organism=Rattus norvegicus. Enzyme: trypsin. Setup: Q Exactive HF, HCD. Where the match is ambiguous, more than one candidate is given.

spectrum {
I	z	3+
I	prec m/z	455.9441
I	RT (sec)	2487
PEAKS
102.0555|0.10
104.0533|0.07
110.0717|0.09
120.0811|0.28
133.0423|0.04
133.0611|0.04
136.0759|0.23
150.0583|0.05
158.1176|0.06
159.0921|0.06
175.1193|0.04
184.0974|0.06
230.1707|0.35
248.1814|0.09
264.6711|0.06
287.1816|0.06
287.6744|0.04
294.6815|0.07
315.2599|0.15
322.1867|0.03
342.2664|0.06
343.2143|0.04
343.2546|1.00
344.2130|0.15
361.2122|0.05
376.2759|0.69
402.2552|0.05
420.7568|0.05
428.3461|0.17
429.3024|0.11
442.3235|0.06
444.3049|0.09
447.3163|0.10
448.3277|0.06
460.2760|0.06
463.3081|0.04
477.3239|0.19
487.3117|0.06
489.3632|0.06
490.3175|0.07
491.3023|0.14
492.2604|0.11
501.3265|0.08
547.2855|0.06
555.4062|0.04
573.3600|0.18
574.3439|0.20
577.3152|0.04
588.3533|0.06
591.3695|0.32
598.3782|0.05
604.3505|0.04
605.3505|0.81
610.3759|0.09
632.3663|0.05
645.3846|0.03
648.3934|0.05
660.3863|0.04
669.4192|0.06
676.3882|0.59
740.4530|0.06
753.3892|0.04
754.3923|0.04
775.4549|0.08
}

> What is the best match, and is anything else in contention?
(tmt)-LFDAVNTK(tmt)
Certainty: secure

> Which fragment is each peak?
ion	m/z
b1	343.2546
b3	605.3505
y1	376.2759
b4	676.3882
cleaved tag	230.1707
y3	591.3695
immonium F	120.0811
y3-17	574.3439
y2	477.3239
y3-18	573.3600
a1	315.2599
b5	775.4549
y3-18^2	287.1816
a4	648.3934
y3-17^2	287.6744

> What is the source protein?
RNA binding motif protein 26 (Rbm26, D3ZRC3), residues 72 to 79.

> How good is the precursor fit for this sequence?
The calculated m/z comes out at 455.9429, for an error of +2.6 ppm.